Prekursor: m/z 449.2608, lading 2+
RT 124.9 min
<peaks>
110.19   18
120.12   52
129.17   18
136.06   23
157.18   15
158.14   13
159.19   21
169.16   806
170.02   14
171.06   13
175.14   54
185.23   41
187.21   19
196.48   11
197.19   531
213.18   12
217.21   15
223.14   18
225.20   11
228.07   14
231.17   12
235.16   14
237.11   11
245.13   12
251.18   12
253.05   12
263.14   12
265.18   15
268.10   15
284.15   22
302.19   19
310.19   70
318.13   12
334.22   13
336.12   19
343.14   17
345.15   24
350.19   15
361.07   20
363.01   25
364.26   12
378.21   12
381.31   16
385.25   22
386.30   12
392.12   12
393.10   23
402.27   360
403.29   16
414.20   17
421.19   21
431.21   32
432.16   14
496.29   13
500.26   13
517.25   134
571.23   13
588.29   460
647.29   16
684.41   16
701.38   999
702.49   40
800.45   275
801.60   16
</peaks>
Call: PVIADGGIR (99%)
Chemical formula: C39H68N12O12; Calculated mass: 896.5080 Da; Precursor error: -1.0 ppm; Bonds covered: 7 of 8; Precursor neutral mass: 896.507 Da; Peptide ends: one end was not made by the enzyme; Stretches of unproven order: G7-I8
What each peak is:
169.16: a2
175.14: y1
197.19: b2
310.19: b3
345.15: y3
385.25: y4-NH3
402.27: y4
403.29: y4+i
517.25: y5
588.29: y6
701.38: y7
702.49: y7+i
800.45: y8
801.60: y8+i

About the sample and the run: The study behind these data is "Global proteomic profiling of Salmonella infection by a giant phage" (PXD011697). The sample analysed here came from Salmonella phage SPN3US. Sample conditions: material: cells; medium: M9CA medium with glucose. Protein digestion was performed with trypsin. The mass spectrometer used for acquisition was Orbitrap Fusion Lumos. MS2 resolution: low (0.5 m/z tolerance).